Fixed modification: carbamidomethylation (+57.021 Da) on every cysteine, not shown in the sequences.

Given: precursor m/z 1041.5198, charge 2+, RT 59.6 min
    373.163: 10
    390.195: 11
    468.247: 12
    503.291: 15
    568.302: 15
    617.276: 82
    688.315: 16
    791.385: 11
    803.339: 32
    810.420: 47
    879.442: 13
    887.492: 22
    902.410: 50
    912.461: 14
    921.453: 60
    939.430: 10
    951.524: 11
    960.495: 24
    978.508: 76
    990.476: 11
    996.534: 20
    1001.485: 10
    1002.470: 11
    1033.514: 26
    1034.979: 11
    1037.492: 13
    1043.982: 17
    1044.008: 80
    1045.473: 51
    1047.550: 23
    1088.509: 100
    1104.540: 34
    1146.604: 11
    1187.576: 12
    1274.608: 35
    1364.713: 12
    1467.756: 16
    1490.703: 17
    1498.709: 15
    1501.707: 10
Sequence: SMLVASEFIGCSPSLSGAIR
Assignment confidence: about even, 60%
Other candidates: none in contention
Neutral mass: 2081.025 Da
Matched peaks:
- 503.291: y5
- 887.492: y9
- 960.495: b9-H2O
- 978.508: b9
- 1104.540: y11
- 1364.713: y13

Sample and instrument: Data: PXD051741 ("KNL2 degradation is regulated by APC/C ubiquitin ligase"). Source organism: Arabidopsis thaliana. Sample details: extract: IgG bead affinity purification, in-gel tryptic digest. Protein cleavage by trypsin. Mass spectrometer: maXis.